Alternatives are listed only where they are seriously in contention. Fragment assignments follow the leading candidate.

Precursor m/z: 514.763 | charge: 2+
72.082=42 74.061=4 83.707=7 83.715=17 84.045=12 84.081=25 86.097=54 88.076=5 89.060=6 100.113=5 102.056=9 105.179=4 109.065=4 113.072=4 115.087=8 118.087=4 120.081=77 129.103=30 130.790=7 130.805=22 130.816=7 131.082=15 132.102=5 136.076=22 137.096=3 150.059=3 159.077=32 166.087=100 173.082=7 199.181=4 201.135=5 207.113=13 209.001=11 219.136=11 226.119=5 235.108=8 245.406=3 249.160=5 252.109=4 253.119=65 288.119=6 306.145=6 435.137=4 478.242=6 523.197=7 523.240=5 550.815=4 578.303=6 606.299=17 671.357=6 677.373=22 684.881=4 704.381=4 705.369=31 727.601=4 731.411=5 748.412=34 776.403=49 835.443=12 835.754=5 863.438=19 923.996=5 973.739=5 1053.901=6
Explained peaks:
ion	m/z
y1	166.087
imm(F)	120.081
y2	253.119
b7	776.403
imm(V)	72.082
a7	748.412
b2	159.077
b6	705.369
a6	677.373
imm(Y)	136.076
b8	863.438
b5	606.299
a2	131.082
imm(Q-NH3)	84.045
a8	835.443
y2-H2O	235.108
b4	478.242
a5	578.303
y3-H2O	306.145
Suggested sequence: ASYRQVASF
Estimated confidence: 0.99
Modifications: none
Molecular formula: C46H69N13O14
Cleavages seen: 6 of 8
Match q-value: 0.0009
Protein match: Protein mono-ADP-ribosyltransferase PARP4 (PARP4, Q9UKK3)
Position in protein: 1342-1350
Precursor neutral mass: 1027.511 Da

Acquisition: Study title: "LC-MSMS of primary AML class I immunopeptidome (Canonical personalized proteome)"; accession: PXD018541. Source organism: Homo sapiens. The sample: material: leukemic blasts; clinical group: acute myeloid leukemia; extract: MHC class I peptides. The experiment did not involve protease digestion of the sample. Acquired on Q Exactive HF.